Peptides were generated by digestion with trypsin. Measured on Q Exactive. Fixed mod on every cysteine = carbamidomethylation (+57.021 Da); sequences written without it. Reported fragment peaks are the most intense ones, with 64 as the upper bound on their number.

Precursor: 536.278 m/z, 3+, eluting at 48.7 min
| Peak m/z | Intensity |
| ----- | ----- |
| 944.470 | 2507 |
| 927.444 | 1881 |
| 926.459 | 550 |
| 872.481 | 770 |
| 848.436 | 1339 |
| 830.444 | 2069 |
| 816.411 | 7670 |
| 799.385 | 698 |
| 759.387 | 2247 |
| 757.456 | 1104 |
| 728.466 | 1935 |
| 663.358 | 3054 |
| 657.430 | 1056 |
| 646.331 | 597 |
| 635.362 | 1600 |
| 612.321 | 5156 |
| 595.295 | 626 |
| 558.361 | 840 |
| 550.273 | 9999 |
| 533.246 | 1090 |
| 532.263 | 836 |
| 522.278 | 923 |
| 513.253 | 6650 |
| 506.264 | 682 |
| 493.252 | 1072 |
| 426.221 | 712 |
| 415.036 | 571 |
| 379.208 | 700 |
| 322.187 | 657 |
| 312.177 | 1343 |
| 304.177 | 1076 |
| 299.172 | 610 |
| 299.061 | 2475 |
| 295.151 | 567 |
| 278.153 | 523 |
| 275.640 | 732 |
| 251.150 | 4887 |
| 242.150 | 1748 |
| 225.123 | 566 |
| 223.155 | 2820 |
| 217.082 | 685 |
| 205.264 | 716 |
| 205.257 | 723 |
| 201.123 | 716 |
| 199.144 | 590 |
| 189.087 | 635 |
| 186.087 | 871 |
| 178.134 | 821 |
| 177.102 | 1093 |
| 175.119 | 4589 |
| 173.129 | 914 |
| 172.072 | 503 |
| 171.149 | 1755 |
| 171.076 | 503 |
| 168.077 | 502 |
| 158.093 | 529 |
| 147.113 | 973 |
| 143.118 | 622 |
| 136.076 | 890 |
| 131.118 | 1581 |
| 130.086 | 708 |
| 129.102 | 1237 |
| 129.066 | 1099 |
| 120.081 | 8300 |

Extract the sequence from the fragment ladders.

The precursor has m/z 536.278 and charge 3+, which gives a neutral mass of 1605.812 Da.

Series: y; read from: C-terminus; start: water plus a proton (19.018):
y1 175.119: +156.101 = R
y2 312.177: +137.058 = H
y3 426.221: +114.044 = N
y4 513.253: +87.032 = S
y5 612.321: +99.068 = V
y6 759.387: +147.066 = F
y7 816.411: +57.024 = G
y8 944.470: +128.059 = Q
End of the y ladder to MH+: 662.35 = an unresolved gap

b ions read from the N-terminal end; the starting point is a proton (1.007):
b2 251.150: +250.143 = a gap, perhaps H + L/I
b3 322.187: +71.037 = A
b4 379.208: +57.021 = G
b5 493.252: +114.044 = N
b6 550.273: +57.021 = G
b7 663.358: +113.085 = L/I
b9 848.436: +185.078 = a gap, perhaps A + N, or G + Q

Putting the steps together: <250.143>AGNGLQGFVSNHR. This is not a full sequence. Read L as L or I.

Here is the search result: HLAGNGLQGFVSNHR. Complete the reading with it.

The gap of 250.143 is HL, calculated 250.143.
The whole peptide comes to 1605.812 Da, against 1605.812 measured.

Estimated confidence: 0.99
Marked peaks: 175.119 (y(1)), 312.177 (y(2)), 426.221 (y(3)), 513.253 (y(4)), 612.321 (y(5)), 759.387 (y(6)), 816.411 (y(7)), 944.470 (y(8)), 251.150 (b(2)), 322.187 (b(3)), 379.208 (b(4)), 493.252 (b(5)), 550.273 (b(6)), 275.640 (b(6)++), 663.358 (b(7)), 848.436 (b(9)), 158.093 (y(1)-NH3), 295.151 (y(2)-NH3), 595.295 (y(5)-NH3), 799.385 (y(7)-NH3), 926.459 (y(8)-H2O), 927.444 (y(8)-NH3), 304.177 (b(3)-H2O), 532.263 (b(6)-H2O), 533.246 (b(6)-NH3), 646.331 (b(7)-NH3), 223.155 (a(2)), 522.278 (a(6)), 635.362 (a(7)), 129.066 (AG internal), 172.072 (GN internal), 186.087 (QG internal), 242.150 (LQ internal), 299.172 (GLQ internal), 120.081 (imm(F))